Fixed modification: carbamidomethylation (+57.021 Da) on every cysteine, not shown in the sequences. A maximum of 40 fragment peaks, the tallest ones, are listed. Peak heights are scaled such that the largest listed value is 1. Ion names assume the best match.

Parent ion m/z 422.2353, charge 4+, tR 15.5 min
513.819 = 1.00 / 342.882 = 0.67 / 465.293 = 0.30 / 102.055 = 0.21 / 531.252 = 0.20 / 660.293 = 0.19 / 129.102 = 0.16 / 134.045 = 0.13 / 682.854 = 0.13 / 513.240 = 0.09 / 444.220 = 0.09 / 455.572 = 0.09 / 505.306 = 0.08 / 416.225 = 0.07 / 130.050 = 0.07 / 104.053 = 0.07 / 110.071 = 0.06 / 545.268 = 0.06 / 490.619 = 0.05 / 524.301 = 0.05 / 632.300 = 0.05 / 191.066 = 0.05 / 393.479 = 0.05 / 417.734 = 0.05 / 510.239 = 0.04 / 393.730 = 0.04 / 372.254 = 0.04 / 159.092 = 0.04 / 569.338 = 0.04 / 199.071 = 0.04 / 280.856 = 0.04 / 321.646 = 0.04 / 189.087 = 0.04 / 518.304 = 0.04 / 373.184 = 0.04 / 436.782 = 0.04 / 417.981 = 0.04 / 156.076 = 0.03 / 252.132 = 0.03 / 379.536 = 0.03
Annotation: 102.055: imm E; 159.092: imm W; 189.087: a2+; 199.071: b2-H2O+; 321.646: b6-H2O++; 342.882: y8+++; 373.184: b3+; 393.479: y13++++; 393.730: y13++++ M+1; 416.225: a4+; 417.734: prec-H2O++++; 417.981: prec-NH3++++; 436.782: y6++; 444.220: b4+; 465.293: y7++; 490.619: y12+++; 505.306: y8-NH3++; 513.240: b5-H2O+; 513.819: y8++; 524.301: y13+++; 531.252: b5+; 569.338: y9-H2O++; 632.300: a6+; 660.293: b6+
Match: DTRASEPGKKRVRW
Estimated confidence: high, 99%
Next best: none found
Precursor mass error: -0.0 ppm; Share of listed intensity explained: 77%; Bond coverage: 8 of 13; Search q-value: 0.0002; Source protein: YLP motif-containing protein 1 (YLPM1, P49750)

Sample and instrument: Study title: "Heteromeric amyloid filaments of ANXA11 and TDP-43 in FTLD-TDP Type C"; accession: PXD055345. The sample under study is from Homo sapiens. The sample: material: prefrontal cortex, sarkosyl-insoluble filament extract; clinical group: FTLD-TDP type C; extract: sarkosyl-insoluble, chymotrypsin digest; fraction: 1. Proteolytic enzyme: chymotrypsin. Instrument used: Q Exactive Plus. Fragmentation used: HCD.